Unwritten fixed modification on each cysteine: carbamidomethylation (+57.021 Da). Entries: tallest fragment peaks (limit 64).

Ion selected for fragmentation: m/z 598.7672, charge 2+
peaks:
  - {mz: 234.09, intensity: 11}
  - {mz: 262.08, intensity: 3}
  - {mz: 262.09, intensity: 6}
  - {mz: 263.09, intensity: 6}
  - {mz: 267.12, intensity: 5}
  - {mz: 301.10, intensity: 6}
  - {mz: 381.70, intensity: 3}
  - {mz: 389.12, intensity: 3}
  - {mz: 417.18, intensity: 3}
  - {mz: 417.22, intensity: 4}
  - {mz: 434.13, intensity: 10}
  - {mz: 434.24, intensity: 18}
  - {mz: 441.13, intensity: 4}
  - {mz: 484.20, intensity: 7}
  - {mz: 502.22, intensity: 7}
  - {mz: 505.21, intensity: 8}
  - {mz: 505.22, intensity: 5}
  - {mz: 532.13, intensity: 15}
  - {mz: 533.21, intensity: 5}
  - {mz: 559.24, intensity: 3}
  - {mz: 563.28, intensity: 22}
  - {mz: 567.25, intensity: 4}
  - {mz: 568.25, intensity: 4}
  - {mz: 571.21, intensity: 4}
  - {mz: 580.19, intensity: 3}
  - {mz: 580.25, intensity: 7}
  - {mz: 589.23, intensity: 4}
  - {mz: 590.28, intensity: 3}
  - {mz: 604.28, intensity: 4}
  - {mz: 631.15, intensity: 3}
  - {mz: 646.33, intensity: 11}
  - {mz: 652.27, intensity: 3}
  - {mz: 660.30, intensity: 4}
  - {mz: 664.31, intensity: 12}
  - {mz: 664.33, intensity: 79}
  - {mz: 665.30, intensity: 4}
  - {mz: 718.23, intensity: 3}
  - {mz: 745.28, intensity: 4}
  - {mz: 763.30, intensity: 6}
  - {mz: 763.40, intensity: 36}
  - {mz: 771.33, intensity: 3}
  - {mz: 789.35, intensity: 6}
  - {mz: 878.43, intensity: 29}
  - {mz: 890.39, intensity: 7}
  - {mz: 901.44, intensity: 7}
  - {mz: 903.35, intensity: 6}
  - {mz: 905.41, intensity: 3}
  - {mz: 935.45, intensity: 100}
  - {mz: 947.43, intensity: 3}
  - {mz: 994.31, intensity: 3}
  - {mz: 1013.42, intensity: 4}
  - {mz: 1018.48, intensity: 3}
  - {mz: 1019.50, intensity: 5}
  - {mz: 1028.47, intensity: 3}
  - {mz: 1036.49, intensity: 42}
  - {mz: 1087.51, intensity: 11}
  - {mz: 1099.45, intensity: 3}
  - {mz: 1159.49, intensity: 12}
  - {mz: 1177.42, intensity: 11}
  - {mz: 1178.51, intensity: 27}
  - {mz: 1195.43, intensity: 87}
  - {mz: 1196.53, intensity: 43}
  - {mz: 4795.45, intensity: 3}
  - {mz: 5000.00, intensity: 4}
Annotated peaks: y3+ +WTK at 434.24, y4+ +E at 563.28, y5+ +T at 664.33, y6+ +V at 763.40, y7+ +D at 878.43, y8+ +G at 935.45, y9+ +T at 1036.49, b2+ +CT at 262.09, b4+ +GD at 434.13, b5+ +V at 533.21, b7+ +TE at 763.30, y5-H2O+ at 646.33, y9-H2O+ at 1018.48, b3-H2O+ at 301.10, b7-H2O+ at 745.28, a2+ at 234.09, a5+ at 505.21, precursor+ at 1196.53
Putative peptide: CTGDVTEWTK
How sure: 0.99
Monoisotopic mass: 1195.5179 Da
Precursor mass error: +1.6 ppm
Intensity explained: 57%

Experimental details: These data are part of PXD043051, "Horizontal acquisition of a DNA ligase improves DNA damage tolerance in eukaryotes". Sample species: Adineta vaga. The protein sample was treated with trypsin for digestion. Measured on timsTOF Pro.